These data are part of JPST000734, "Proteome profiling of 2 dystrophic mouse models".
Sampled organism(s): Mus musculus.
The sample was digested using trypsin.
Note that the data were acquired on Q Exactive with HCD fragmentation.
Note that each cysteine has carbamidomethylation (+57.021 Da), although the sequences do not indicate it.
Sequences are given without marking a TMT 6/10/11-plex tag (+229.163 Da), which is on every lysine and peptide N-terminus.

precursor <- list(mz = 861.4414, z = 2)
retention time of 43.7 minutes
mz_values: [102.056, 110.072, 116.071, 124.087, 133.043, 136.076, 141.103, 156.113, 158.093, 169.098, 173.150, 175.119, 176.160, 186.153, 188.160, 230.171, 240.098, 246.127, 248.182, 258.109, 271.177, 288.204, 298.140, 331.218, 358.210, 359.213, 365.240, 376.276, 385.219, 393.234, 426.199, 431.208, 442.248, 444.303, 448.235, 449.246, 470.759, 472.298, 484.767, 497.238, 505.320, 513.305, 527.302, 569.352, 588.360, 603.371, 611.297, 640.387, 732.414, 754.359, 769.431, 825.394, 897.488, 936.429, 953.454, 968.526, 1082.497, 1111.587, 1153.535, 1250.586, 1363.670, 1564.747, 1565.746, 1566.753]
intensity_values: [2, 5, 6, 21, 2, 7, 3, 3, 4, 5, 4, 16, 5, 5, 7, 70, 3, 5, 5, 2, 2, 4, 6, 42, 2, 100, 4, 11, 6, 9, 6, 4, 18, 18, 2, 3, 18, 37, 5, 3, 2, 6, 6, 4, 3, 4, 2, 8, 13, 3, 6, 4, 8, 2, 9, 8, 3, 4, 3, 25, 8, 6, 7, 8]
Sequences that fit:
* ELPAEQAE[Methyl]YCIR	90%
Matched intensity: 69% | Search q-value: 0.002 | Species: Mus musculus | Precursor neutral mass: 1720.868 Da | Order taken from the database: none
Matched peaks: [(102.056, "imm. E"), (133.043, "imm. C(cam)"), (136.076, "imm. Y"), (141.103, "PA-CO internal"), (158.093, "y1-NH3"), (169.098, "PA internal"), (175.119, "y1"), (230.171, "cleaved tag"), (240.098, "EQ-H2O internal"), (258.109, "EQ internal"), (271.177, "y2-NH3"), (288.204, "y2"), (298.140, "PAE internal"), (331.218, "a1"), (359.213, "b1"), (426.199, "PAEQ internal"), (431.208, "y3-NH3"), (444.303, "a2"), (448.235, "y3"), (472.298, "b2"), (497.238, "PAEQA internal"), (569.352, "b3"), (611.297, "y4"), (640.387, "b4"), (754.359, "y5"), (769.431, "b5"), (825.394, "y6"), (897.488, "b6"), (936.429, "y7-NH3"), (953.454, "y7"), (968.526, "b7"), (1082.497, "y8"), (1111.587, "b8"), (1153.535, "y9"), (1250.586, "y10"), (1363.670, "y11")]